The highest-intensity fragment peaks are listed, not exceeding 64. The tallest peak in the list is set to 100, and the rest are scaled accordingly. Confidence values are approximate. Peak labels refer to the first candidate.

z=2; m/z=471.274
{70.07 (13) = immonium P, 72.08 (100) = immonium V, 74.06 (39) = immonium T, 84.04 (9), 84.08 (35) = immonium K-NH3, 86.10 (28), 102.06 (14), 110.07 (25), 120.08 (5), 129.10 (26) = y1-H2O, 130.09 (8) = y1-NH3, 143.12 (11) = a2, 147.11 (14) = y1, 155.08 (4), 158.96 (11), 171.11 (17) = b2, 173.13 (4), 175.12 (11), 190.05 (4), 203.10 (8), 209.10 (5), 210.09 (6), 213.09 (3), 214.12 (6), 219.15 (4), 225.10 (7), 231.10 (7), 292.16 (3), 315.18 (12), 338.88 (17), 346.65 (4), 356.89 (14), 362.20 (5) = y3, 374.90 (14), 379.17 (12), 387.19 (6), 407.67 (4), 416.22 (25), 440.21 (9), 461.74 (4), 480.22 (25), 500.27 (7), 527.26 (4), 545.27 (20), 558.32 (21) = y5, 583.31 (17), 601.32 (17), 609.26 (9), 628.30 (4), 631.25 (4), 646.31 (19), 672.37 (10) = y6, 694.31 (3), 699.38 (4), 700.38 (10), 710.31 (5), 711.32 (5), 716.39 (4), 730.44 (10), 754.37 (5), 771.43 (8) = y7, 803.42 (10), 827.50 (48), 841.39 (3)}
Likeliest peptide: VAVNPVTNK (0.80); else anything else (0.20)
Precursor neutral mass: 940.533 Da

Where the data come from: The specimen is from Nitrososphaera viennensis EN76. Recorded for this sample: strain: EN76; material: membrane fraction; medium: freshwater medium with ammonium chloride and pyruvate; setting: continuous bioreactor culture; extract: n-dodecyl-beta-D-maltoside solubilised membrane proteins, gel bands. Protein digestion was performed with trypsin. Run on Q Exactive HF. Processing: isotope clusters collapsed and converted to charge 1; other peaks left as measured.